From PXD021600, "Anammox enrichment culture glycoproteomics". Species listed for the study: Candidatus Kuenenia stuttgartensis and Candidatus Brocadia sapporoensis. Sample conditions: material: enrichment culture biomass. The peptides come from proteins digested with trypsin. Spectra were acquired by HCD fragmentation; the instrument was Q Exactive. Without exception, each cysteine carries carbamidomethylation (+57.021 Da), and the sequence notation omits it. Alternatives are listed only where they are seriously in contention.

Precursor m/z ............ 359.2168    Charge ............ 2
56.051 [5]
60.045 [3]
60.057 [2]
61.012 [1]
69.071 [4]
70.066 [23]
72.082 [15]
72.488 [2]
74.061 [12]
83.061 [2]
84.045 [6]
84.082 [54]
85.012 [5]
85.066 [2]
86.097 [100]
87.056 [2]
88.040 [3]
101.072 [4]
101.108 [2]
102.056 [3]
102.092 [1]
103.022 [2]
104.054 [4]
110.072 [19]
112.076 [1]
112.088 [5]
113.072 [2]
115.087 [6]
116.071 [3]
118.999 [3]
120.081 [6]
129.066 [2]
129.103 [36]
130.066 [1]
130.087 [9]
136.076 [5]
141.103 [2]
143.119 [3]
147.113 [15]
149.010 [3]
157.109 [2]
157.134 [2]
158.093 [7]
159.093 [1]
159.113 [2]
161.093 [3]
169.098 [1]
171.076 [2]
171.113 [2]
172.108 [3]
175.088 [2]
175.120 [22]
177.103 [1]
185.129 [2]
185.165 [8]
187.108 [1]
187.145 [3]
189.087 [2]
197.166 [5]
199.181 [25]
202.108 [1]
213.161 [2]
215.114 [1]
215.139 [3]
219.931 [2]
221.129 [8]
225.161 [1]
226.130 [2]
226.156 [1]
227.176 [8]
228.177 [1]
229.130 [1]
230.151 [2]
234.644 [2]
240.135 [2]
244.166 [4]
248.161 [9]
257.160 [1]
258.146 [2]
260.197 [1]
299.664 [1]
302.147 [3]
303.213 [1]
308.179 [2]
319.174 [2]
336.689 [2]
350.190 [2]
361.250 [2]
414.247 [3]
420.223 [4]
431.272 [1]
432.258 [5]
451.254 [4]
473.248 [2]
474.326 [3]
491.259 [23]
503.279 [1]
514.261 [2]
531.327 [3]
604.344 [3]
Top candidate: IIATSGR
Confidence: 98%
Alternative assignments: n/a
Explained intensity: 37%; Bond coverage: 5 of 6; Source protein: Putative ribokinase RbsK (rbsK, Q1PYW4); Organism: Kuenenia stuttgartiensis
Fragment assignments:
ion	m/z
imm(L/I)	86.097
a2	199.181
y5	491.259
y1	175.120
imm(T)	74.061
b2	227.176
y1-NH3	158.093
imm(R-NH3)	112.088
y4	420.223
imm(S)	60.045
y6	604.344
y3-NH3	302.147
y3	319.174
y1-H2O	157.109
y5-H2O	473.248
y2-NH3	215.114
b2 M+1	228.177